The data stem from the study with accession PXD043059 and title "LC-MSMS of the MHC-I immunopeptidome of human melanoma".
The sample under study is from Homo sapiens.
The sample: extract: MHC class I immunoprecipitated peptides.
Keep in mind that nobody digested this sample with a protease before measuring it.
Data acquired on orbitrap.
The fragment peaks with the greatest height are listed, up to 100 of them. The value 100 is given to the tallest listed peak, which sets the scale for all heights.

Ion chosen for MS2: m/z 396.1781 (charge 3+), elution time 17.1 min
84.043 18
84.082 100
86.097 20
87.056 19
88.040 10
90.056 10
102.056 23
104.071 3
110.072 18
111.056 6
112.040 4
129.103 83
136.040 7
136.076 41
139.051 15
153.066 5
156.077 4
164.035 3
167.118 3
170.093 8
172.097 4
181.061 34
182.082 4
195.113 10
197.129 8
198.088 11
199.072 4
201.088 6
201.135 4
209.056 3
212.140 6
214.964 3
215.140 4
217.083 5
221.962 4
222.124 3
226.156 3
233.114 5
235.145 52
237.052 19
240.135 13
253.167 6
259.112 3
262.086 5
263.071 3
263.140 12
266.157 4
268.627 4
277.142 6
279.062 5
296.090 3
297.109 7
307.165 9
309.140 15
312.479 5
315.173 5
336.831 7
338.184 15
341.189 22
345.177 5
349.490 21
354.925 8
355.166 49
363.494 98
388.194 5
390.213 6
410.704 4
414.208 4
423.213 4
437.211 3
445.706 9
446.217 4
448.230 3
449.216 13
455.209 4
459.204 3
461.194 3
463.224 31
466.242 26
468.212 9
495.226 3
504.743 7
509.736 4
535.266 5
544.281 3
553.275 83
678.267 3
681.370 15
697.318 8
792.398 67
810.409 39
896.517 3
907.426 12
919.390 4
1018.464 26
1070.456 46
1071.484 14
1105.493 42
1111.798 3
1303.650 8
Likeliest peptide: NM(ox)DEKSQRY (99%)
PTMs: oxidation on M2; Elemental formula: C47H75N15O19S; Calculated mass: 1185.5084 Da; Share of listed intensity explained: 40%; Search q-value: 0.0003; Residues whose order the peaks leave open: N1-M2
Marked peaks: 182.082 [y1 +Y], 338.184 [y2 +R], 466.242 [y3 +Q], 553.275 [y4 +S], 277.142 [y4²⁺], 681.370 [y5 +K], 341.189 [y5²⁺], 810.409 [y6 +E], 463.224 [y7²⁺ +D], 262.086 [b2 +NM(ox)], 448.230 [y3-H2O], 449.216 [y3-NH3], 535.266 [y4-H2O], 268.627 [y4-NH3²⁺], 792.398 [y6-H2O], 907.426 [y7-H2O], 198.088 [b2-CH4SO], 87.056 [a1], 345.177 [internal EKS], 84.043 [imm E-H2O], 84.082 [imm K-NH3], 88.040 [imm D], 102.056 [imm E], 136.076 [imm Y]